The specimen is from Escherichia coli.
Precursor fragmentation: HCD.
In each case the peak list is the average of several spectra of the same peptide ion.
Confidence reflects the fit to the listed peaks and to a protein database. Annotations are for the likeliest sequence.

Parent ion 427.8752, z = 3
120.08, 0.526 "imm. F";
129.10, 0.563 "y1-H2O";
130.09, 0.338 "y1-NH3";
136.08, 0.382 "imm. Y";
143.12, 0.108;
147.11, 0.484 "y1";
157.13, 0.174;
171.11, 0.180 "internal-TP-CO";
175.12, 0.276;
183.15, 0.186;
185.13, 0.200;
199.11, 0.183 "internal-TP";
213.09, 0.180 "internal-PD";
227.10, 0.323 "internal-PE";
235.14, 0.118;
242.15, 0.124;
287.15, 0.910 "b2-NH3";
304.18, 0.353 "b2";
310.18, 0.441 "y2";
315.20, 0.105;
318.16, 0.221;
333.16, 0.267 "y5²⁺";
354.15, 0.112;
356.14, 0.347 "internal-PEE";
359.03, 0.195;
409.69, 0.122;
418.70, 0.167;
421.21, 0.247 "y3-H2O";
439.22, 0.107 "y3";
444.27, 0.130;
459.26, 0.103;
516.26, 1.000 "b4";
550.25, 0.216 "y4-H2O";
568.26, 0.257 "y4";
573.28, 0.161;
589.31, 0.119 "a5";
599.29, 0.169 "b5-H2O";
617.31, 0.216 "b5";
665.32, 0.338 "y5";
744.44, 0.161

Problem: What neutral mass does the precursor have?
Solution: Computed: 1280.604 Da. Method: (m/z − 1.00728) × 3.

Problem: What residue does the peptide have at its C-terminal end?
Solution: Lysine, i.e. K.

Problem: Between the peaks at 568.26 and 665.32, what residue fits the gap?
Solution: A residue mass of 97.05, that of proline (P), matches the observed gap of 97.06.

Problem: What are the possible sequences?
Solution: FRPDTPEEYK
Probability correct: 0.99

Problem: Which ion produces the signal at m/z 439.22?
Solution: The identity of the m/z 439.22 peak is y3: the last 3 residues (EYK), charge 1+.

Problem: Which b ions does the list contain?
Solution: b2, b4 and b5.